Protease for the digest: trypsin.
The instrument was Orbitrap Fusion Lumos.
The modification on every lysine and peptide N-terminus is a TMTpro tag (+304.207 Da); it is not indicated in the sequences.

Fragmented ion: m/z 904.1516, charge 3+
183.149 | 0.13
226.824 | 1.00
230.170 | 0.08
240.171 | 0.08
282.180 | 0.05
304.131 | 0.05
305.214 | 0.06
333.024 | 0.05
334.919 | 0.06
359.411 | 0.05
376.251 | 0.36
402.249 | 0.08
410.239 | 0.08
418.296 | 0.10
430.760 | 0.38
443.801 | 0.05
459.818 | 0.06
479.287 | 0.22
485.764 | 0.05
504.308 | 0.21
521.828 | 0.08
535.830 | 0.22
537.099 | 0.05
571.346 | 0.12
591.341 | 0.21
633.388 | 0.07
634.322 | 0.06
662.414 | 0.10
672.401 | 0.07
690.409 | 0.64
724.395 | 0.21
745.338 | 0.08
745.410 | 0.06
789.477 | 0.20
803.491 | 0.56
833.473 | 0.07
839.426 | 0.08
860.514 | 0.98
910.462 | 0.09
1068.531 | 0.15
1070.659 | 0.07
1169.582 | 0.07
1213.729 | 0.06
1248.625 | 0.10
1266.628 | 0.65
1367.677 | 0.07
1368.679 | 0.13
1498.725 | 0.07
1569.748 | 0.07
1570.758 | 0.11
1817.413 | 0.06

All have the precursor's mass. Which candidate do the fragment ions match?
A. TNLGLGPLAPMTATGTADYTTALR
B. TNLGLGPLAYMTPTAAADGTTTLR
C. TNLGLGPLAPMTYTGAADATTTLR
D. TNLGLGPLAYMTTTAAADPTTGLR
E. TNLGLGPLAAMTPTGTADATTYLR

Answer: E
Matches among the b and y ions: 11 for A, 7 for B, 7 for C, 6 for D and 14 for E.

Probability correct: 99%
Peak labels:
282.180	int. PLA
304.131	int. AMT
305.214	intact tag
633.388	b_3
662.414	a_4
672.401	b_4-H2O
690.409	b_4
724.395	y_6
803.491	b_5
839.426	y_7
860.514	b_6
910.462	y_8
1068.531	y_10
1070.659	b_8
1169.582	y_11
1248.625	y_12-H2O
1266.628	y_12
1367.677	y_13
1498.725	y_14
1569.748	y_15
1570.758	y_15 13C